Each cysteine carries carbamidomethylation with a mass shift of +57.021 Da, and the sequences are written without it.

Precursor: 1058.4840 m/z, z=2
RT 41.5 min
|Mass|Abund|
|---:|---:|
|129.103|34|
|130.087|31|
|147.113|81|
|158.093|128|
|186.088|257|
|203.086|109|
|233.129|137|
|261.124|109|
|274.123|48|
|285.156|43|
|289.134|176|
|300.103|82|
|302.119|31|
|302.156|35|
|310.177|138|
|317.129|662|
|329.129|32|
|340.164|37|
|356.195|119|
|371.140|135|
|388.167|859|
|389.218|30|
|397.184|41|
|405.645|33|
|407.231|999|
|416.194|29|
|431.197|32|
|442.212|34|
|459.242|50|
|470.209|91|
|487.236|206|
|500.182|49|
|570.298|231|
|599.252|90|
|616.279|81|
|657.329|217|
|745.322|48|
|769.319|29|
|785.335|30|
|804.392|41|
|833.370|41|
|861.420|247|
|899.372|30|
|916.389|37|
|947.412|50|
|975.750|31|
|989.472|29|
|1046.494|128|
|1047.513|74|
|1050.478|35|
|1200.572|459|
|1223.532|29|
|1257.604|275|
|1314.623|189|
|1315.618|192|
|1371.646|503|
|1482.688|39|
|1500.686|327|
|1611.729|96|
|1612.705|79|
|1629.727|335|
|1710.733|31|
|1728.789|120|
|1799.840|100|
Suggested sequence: NAMAVEEGGGPGGQGFSYPYK
Chance of being right: 0.99
PTMs: none
Error: +7.9 ppm
Bonds covered: 18 of 20
Organism: Homo sapiens
Stretches of unproven order: N1-A2, P11-G12
Assigned peaks: {"y3+": 407.231, "b4+": 388.167, "b3+": 317.129, "y14+": 1371.646, "y11+": 1200.572, "y16+": 1629.727, "y15+": 1500.686, "y12+": 1257.604, "b2+": 186.088, "y7+": 861.420, "y4+": 570.298, "y5+": 657.329, "b5+": 487.236, "y13+ M+1": 1315.618, "y13+": 1314.623, "a3+": 289.134, "y2+": 310.177, "internal-YP-CO": 233.129, "b4-NH3+": 371.140, "a2+": 158.093, "y9+": 1046.494, "y17+": 1728.789, "internal-YP": 261.124, "internal-AM": 203.086, "y18+": 1799.840, "y16-H2O+": 1611.729, "b5-NH3+": 470.209, "b6-NH3+": 599.252, "b3-NH3+": 300.103, "y1+": 147.113, "b6+": 616.279, "y16-NH3+": 1612.705, "a5+": 459.242, "internal-AMA": 274.123, "b7+": 745.322, "internal-PGGQG": 397.184, "y6+": 804.392, "y15-H2O+": 1482.688, "internal-PGGQ": 340.164, "b10+": 916.389, "internal-MAV": 302.156, "y1-H2O+": 129.103, "internal-MAVE": 431.197, "y1-NH3+": 130.087, "y3-H2O+": 389.218, "b10-NH3+": 899.372, "y8+": 989.472}

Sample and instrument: Taxonomy: Homo sapiens. How were the ions fragmented? By HCD.